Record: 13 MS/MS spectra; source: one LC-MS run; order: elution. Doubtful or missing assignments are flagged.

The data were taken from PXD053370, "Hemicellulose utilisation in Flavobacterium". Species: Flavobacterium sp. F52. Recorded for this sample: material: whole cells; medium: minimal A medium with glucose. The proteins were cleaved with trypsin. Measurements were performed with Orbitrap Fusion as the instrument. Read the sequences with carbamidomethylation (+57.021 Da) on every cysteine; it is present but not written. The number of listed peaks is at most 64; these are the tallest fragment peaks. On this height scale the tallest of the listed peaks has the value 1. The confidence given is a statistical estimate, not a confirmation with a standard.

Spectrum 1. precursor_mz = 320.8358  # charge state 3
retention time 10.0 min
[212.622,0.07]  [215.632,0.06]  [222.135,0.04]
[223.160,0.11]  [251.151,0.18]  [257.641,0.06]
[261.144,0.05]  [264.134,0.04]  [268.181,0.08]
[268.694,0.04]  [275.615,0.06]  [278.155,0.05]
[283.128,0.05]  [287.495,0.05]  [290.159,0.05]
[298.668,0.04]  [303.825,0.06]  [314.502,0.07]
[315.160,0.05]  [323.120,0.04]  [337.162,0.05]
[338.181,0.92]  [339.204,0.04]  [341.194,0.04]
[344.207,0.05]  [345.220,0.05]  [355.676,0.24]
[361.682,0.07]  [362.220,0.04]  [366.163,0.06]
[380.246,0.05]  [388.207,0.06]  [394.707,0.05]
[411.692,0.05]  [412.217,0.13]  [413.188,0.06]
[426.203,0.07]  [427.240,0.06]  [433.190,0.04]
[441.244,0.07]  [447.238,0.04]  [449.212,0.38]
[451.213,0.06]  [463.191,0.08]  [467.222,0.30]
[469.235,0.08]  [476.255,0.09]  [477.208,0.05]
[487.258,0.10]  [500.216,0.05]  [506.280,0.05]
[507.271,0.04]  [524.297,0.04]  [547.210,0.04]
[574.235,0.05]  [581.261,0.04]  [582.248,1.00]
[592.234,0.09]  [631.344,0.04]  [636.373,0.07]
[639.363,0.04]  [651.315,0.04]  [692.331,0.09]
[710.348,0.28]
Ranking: {"HIKDEYR": "high"}
Annotation: y4 at 582.248; y2 at 338.181; y3-H2O at 449.212; y3 at 467.222; y5 at 710.348; y5(2+) at 355.676; b2 at 251.151; y6(2+) at 412.217; b4-H2O at 476.255; y5-H2O at 692.331; parent-NH3(3+) at 315.160; b3-NH3 at 362.220

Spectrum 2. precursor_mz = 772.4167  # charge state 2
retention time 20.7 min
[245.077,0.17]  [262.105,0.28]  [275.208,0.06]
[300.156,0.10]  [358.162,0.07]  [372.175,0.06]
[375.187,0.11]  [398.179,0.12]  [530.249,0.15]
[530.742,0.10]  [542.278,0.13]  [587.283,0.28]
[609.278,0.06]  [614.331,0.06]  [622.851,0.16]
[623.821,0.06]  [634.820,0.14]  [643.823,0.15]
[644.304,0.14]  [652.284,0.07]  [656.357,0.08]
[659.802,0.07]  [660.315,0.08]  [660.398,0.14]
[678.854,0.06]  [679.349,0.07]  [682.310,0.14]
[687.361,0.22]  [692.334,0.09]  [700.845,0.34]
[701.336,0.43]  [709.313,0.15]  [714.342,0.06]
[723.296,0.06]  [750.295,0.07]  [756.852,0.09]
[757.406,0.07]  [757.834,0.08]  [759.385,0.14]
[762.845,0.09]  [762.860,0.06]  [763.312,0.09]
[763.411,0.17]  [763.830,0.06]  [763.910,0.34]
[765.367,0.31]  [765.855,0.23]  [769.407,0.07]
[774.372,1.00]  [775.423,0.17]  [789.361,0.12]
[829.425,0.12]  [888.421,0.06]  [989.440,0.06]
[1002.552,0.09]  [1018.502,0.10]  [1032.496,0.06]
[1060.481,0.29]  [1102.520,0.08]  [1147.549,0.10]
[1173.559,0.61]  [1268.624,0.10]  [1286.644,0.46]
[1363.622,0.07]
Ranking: {"GIELENIDAADKKK": "high"}
Annotation: parent-NH3(2+) at 763.910; y12(2+) at 687.361; parent-H2O(2+) at 763.411; y7 at 775.423; y11(2+) at 622.851; y6 at 660.398; b5 at 542.278; b3 at 300.156; y9 at 1002.552; b7 at 769.407; y7-H2O at 757.406; y12-NH3(2+) at 678.854; y2 at 275.208; y11-NH3(2+) at 614.331

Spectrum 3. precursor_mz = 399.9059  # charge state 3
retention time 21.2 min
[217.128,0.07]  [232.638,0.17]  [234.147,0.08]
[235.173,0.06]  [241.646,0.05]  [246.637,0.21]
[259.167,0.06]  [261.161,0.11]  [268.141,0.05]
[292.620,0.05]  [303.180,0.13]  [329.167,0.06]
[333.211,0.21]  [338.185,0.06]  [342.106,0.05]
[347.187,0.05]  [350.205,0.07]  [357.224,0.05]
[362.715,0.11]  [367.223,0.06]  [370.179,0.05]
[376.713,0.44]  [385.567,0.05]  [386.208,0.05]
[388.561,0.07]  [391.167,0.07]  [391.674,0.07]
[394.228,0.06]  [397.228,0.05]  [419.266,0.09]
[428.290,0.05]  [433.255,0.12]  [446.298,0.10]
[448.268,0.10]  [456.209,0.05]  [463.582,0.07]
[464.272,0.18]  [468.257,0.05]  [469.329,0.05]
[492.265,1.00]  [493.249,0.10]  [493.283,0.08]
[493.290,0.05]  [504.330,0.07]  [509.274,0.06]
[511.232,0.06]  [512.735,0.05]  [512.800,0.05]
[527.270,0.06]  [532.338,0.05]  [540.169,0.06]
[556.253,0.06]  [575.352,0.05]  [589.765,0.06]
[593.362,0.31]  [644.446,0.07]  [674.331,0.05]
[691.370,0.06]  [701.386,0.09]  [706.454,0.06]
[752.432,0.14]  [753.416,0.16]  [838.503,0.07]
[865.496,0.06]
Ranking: {"RTPHIFIVSK": "very high"}
Annotation: b4 at 492.265; b6(2+) at 376.713; y5 at 593.362; y3 at 333.211; b4(2+) at 246.637; a4 at 464.272; b6 at 752.432; b5(2+) at 303.180; b7(2+) at 433.255; int. IF at 261.161; y4 at 446.298; y2 at 234.147; y6 at 706.454; parent-NH3(3+) at 394.228; b3-NH3 at 338.185; b7 at 865.496; y4-H2O at 428.290; y9-NH3(2+) at 512.800; y5-H2O at 575.352

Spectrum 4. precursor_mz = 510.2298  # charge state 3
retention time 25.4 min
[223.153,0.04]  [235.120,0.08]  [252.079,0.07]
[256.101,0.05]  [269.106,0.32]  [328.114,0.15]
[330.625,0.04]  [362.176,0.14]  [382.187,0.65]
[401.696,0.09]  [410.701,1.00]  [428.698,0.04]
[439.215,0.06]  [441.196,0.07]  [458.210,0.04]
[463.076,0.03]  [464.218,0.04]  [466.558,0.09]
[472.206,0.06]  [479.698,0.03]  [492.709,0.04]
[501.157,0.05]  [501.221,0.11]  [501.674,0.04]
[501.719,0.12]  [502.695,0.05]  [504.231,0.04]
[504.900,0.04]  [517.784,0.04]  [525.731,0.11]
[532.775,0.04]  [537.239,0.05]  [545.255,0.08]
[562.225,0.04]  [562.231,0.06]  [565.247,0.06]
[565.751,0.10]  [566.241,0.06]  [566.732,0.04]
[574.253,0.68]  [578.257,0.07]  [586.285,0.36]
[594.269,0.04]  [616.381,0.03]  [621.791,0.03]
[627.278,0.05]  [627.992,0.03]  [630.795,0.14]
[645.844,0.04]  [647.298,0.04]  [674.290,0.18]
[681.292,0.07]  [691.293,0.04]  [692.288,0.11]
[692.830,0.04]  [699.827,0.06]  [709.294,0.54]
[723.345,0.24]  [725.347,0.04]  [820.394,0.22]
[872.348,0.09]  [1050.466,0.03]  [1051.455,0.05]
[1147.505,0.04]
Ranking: {"MHIPDDPHFYEK": "high"}
Annotation: y6(2+) at 410.701; y9(2+) at 574.253; b3 at 382.187; b6 at 709.294; y4 at 586.285; b2 at 269.106; y5 at 723.345; y6 at 820.394; int. PHFYE at 674.290; int. PDD at 328.114; y10(2+) at 630.795; y5(2+) at 362.176; y8(2+) at 525.731; y6-H2O(2+) at 401.696; int. PH at 235.120; int. IPDD at 441.196; y9-H2O(2+) at 565.247; b8(2+) at 472.206; y3 at 439.215; b10(2+) at 627.278; int. PDDPH at 562.225; b6-H2O at 691.293; b5 at 594.269; parent-H2O(3+) at 504.231; y9 at 1147.505; y10-H2O(2+) at 621.791

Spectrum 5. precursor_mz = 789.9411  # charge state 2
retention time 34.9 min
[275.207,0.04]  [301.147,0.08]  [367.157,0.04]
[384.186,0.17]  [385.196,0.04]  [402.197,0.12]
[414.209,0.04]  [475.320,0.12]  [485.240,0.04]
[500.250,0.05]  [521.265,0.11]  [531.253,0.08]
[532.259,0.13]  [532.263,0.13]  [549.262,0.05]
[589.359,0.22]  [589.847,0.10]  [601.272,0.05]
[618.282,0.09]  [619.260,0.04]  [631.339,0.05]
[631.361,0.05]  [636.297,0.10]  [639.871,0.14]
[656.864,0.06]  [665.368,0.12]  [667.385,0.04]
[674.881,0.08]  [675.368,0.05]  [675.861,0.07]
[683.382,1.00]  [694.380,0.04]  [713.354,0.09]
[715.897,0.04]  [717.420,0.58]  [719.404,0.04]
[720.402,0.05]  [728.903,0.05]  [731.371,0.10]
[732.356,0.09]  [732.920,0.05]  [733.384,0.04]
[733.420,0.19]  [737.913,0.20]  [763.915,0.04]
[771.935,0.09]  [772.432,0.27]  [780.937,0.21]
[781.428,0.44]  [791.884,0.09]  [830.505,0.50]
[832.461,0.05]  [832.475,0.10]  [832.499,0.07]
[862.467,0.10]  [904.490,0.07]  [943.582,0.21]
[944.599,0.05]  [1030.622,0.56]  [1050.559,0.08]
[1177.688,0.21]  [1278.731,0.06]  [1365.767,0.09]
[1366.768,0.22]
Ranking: {"NISSFSLLQNSLKK": "very high"}
Annotation: y6 at 717.420; y9 at 1030.622; y7 at 830.505; parent-NH3(2+) at 781.428; y5 at 589.359; parent-H2O(2+) at 780.937; y8 at 943.582; y10 at 1177.688; b4-H2O at 384.186; y4 at 475.320; b4 at 402.197; a5 at 521.265; b8 at 862.467; b7-H2O at 731.371; b6 at 636.297; b6-H2O at 618.282; b7-NH3 at 732.356; b5-H2O at 531.253; b5 at 549.262; y13(2+) at 732.920; b6-NH3 at 619.260; y2 at 275.207

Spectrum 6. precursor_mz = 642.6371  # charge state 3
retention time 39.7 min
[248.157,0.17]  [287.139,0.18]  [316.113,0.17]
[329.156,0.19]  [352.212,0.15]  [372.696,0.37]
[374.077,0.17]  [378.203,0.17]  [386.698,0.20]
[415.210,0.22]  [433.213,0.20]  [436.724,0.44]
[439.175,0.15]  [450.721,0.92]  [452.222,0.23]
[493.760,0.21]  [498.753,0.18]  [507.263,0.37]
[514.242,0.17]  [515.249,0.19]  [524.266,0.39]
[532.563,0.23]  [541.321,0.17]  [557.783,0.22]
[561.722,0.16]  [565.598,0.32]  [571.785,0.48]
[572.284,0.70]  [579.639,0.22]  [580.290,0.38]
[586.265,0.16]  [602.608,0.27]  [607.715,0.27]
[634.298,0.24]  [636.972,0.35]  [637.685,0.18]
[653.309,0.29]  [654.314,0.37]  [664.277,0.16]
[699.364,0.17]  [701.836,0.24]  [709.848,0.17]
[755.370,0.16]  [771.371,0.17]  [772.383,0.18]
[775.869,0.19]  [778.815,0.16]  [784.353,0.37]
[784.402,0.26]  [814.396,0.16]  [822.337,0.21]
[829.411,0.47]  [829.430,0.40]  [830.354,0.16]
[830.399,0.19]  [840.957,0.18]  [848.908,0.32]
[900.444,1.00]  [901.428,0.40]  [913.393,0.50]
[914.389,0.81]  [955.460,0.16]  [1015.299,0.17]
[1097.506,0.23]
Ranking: {"TQDKDALGALEMEFETK": "high"}
Annotation: b9 at 900.444; b9(2+) at 450.721; y7 at 913.393; b11(2+) at 571.785; b8 at 829.411; y4 at 524.266; b10(2+) at 507.263; y6 at 784.353; parent-NH3(3+) at 636.972; y15(2+) at 848.908; y5 at 653.309; b13(2+) at 701.836; y9 at 1097.506; b8(2+) at 415.210; b7(2+) at 386.698; b10-NH3(2+) at 498.753; b7 at 772.383; y2 at 248.157; b7-NH3 at 755.370

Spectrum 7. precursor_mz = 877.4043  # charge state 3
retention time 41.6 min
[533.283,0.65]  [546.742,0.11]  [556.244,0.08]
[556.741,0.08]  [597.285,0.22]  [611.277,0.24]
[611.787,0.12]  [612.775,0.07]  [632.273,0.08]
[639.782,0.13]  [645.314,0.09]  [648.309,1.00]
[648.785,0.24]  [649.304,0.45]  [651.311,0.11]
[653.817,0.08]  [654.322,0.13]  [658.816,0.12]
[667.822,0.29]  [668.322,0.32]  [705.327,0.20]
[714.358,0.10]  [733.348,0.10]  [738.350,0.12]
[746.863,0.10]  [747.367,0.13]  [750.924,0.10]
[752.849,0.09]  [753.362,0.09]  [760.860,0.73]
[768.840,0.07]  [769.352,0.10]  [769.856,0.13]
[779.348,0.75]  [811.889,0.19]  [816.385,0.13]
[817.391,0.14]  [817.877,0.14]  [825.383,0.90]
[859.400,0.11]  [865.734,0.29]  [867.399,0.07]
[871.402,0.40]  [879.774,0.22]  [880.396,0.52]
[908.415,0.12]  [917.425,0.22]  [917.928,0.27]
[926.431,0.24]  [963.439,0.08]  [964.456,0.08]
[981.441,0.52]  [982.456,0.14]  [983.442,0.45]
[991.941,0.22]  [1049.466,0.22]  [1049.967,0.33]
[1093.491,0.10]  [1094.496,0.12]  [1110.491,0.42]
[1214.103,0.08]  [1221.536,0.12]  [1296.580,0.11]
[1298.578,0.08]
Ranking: {"YKGLGEMNAEQLWETTMDPNFR": "high"}
Annotation: y5 at 648.309; b14(2+) at 825.383; y6 at 779.348; b13(2+) at 760.860; y4 at 533.283; y7 at 880.396; y8 at 981.441; b17-NH3(2+) at 983.442; y9 at 1110.491; parent-H2O(3+) at 871.402; b18(2+)+i at 1049.967; b12(2+)+i at 668.322; b12(2+) at 667.822; b16-NH3(2+) at 917.928; b11(2+) at 611.277; b16(2+) at 926.431; y10(2+) at 648.785; b18(2+) at 1049.466; b16-H2O(2+) at 917.425; b17(2+) at 991.941; y11(2+) at 705.327; y10-H2O(2+) at 639.782; y12(2+)+i at 769.856; b14-H2O(2+) at 816.385; b12-H2O(2+) at 658.816; b10+i at 1094.496; b11 at 1221.536; y10 at 1296.580; y9-H2O(2+) at 546.742; y12(2+) at 769.352; b10 at 1093.491; b9 at 964.456; y8-H2O at 963.439; b15-NH3(2+) at 867.399

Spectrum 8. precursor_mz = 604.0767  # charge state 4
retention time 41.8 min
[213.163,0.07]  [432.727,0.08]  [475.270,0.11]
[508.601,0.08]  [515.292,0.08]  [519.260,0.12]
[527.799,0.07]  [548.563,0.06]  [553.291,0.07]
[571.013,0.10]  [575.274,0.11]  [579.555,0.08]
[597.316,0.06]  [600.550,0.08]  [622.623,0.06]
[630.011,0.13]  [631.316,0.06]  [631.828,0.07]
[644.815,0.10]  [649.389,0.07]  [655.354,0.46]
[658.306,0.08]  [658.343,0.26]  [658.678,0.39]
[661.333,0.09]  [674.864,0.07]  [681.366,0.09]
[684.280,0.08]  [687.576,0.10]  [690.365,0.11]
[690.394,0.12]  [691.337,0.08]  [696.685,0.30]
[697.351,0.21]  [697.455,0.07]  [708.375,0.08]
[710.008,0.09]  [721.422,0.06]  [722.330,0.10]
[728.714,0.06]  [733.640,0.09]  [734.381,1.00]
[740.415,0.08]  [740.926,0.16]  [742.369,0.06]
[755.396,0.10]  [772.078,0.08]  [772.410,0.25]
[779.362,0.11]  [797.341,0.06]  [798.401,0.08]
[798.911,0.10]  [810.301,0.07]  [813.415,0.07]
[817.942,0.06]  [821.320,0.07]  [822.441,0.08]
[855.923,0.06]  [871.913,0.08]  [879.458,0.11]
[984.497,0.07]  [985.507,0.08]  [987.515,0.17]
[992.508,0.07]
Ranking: {"VIIDSKDYGIGAQILHDIDISK": "low", "VIIDSKDYGIGAQILHDLDISK": "low"}
I/L variants: identical fragment masses.
Annotation under the best match: y20(3+) at 734.381; y12(2+) at 655.354; y18(3+)+i at 658.678; y19(3+) at 696.685; y18(3+) at 658.343; y16(2+) at 879.458; y6 at 690.365; y21(3+) at 772.078; y14(2+) at 740.415; y15-NH3(2+) at 813.415; b2 at 213.163

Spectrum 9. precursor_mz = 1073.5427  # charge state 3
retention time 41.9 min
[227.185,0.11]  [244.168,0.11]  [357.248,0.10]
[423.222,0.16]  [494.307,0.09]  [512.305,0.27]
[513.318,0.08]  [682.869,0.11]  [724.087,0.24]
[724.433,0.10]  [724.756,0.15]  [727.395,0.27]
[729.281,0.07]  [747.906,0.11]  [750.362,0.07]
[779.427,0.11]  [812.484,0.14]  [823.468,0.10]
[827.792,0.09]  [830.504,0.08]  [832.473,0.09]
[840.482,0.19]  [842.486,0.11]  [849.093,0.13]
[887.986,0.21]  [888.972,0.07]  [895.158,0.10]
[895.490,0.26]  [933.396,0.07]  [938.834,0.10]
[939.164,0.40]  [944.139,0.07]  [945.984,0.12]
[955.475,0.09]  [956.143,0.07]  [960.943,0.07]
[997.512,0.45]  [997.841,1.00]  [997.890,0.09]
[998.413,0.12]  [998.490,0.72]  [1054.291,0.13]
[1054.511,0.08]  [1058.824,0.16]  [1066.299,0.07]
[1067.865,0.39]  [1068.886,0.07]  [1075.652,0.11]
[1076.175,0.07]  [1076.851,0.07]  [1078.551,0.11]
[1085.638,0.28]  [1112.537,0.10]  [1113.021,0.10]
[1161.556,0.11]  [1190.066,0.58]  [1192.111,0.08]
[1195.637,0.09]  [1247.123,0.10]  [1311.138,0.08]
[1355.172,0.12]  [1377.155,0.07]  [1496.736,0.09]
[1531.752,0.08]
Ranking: {"LIEGVNTLGVDMSDPNAQDDIVVSELHIPK": "high"}
Annotation: y22(2+) at 1190.066; parent-NH3(3+) at 1067.865; b5 at 512.305; b7 at 727.395; y16(2+) at 887.986; b8 at 840.482; a8 at 812.484; y2 at 244.168; y12(2+) at 682.869; y21(2+) at 1161.556; y3 at 357.248; y7 at 823.468; y28(2+) at 1496.736; y4 at 494.307; y19(2+) at 1054.511

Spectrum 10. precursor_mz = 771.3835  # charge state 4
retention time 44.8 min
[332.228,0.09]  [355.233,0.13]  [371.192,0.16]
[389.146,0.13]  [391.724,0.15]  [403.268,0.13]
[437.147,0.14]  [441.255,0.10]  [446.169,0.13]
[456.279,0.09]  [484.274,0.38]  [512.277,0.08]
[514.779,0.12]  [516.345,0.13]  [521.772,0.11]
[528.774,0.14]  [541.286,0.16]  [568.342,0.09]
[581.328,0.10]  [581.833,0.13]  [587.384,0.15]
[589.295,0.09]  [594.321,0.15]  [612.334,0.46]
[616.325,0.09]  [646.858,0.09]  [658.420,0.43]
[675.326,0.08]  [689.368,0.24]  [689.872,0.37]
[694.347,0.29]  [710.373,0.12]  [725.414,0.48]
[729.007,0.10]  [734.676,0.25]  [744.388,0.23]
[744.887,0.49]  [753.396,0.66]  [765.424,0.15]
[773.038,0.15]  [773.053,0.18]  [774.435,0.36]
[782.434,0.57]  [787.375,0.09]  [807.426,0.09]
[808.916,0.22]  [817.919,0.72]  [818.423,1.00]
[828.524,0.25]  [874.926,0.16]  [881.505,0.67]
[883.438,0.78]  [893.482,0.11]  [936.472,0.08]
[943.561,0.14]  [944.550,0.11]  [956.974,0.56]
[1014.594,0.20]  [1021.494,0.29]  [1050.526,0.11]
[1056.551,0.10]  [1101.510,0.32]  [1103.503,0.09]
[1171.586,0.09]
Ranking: {"LQLEQLGVCEFMEQSEFADGIAALAGKK": "very high"}
Annotation: y16(2+)+i at 818.423; y17(2+) at 883.438; y16(2+) at 817.919; b8 at 881.505; y15(2+) at 753.396; b7 at 782.434; y18(2+) at 956.974; y15-NH3(2+) at 744.887; b6 at 725.414; b5 at 612.334; y7 at 658.420; b4 at 484.274; y14(2+)+i at 689.872; y20(2+) at 1101.510; y19(2+) at 1021.494; y9 at 828.524; y20(3+) at 734.676; y14(2+) at 689.368; y15-H2O(2+) at 744.388; y16-H2O(2+) at 808.916; y11 at 1014.594; y17-NH3(2+) at 874.926; int. QLE at 371.192; y6 at 587.384; b5-H2O at 594.321; y10 at 943.561; int. CEF at 437.147; y5 at 516.345; int. GVCE at 446.169; y12(2+)+i at 581.833; int. VCE at 389.146; y4 at 403.268; b3 at 355.233; y12(2+) at 581.328; y3 at 332.228; a4 at 456.279; y17(3+) at 589.295

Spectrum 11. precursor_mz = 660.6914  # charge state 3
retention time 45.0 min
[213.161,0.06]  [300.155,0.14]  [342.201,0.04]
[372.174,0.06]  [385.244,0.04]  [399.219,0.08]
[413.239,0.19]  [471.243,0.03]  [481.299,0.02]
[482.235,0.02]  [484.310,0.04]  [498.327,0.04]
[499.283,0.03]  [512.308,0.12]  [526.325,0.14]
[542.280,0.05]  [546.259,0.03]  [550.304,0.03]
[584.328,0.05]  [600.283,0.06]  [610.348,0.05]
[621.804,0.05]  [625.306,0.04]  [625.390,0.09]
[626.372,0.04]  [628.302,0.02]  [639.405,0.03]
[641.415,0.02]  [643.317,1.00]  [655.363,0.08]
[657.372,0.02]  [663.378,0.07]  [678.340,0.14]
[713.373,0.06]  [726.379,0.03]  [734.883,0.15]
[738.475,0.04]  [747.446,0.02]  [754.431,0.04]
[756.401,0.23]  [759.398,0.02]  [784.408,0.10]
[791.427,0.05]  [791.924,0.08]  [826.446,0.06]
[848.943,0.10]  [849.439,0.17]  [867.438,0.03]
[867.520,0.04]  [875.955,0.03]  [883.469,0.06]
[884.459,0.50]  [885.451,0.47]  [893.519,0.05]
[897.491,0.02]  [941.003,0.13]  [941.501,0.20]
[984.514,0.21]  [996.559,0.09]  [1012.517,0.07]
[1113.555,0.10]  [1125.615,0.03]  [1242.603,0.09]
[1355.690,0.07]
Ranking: {"VLADIILEEVEIPFDHK": "very high"}
Annotation: y5 at 643.317; y15(2+) at 884.459; y7 at 885.451; y6 at 756.401; y8 at 984.514; y16(2+)+i at 941.501; int. LADI at 413.239; y14(2+)+i at 849.439; y12(2+) at 734.883; y11(2+) at 678.340; int. LAD at 300.155; y16(2+) at 941.003; b5 at 512.308; y9 at 1113.555; y14(2+) at 848.943; b6 at 625.390; y10 at 1242.603; b9 at 996.559; y13(2+)+i at 791.924; b4 at 399.219; y11 at 1355.690; b2 at 213.161; int. LEE at 372.174; y13(2+) at 791.427; y10(2+) at 621.804; b7 at 738.475; y5-H2O at 625.306; int. DII at 342.201; a5 at 484.310; b8 at 867.520; y4 at 546.259; int. LEEV at 471.243; y12-NH3(2+) at 726.379; y7-H2O at 867.438; y15-NH3(2+) at 875.955

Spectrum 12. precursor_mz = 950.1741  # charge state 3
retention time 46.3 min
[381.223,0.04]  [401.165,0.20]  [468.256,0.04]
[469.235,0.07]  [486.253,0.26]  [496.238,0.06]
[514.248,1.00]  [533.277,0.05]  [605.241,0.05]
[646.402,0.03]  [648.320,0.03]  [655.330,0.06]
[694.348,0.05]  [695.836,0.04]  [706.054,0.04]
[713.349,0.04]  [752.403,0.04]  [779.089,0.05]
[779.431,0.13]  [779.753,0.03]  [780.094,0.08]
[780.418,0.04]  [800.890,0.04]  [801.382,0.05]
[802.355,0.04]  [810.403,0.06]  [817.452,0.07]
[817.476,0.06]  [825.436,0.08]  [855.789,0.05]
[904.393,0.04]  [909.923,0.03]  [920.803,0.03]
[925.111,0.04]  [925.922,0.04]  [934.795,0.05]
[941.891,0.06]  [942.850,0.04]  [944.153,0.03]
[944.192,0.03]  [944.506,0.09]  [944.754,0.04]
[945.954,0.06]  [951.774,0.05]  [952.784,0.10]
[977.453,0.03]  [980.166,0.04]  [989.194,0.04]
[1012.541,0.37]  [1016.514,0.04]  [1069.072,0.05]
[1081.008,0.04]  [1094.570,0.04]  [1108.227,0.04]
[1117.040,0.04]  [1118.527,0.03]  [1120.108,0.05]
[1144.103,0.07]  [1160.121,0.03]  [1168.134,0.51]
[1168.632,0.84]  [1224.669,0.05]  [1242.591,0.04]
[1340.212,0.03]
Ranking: {"GIDDLPTIPVILSEWSDLKPENIQR": "low"}
Annotation: b5 at 514.248; y20(2+)+i at 1168.632; y20(2+) at 1168.134; y17(2+) at 1012.541; a5 at 486.253; b4 at 401.165; parent-NH3(3+) at 944.506; b8 at 825.436; b5-H2O at 496.238; b7-H2O at 694.348; y21(2+) at 1224.669; y18(2+) at 1069.072; b21(2+) at 1160.121; parent-H2O(3+) at 944.153

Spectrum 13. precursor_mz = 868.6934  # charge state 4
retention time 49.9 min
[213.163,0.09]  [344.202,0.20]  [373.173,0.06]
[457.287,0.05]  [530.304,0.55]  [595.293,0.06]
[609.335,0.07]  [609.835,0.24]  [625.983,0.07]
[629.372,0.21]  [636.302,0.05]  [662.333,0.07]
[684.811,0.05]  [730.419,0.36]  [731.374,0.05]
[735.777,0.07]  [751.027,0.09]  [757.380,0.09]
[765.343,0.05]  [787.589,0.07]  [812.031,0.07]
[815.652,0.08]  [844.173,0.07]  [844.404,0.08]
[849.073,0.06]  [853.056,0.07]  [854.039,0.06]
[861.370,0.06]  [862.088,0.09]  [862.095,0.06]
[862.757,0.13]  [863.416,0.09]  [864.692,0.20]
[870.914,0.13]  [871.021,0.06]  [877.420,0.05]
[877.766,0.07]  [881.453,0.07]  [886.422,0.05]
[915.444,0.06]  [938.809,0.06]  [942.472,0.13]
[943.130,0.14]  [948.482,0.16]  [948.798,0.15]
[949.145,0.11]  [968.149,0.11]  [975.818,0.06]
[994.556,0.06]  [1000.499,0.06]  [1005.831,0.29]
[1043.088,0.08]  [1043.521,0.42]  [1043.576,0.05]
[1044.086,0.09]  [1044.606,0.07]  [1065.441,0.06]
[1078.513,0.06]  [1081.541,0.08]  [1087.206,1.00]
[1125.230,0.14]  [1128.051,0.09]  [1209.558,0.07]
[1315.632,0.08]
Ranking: {"VIMIDSTDFEGKFEFRPLEPGYGLTVGNALR": "high"}
Annotation: y29(3+) at 1087.206; y5 at 530.304; y28(3+) at 1043.521; y7 at 730.419; y27(3+) at 1005.831; y6 at 629.372; b3 at 344.202; b2 at 213.163; b19(2+) at 1128.051; y29(4+) at 815.652; y12(2+) at 609.335; b27(3+) at 1000.499; b4 at 457.287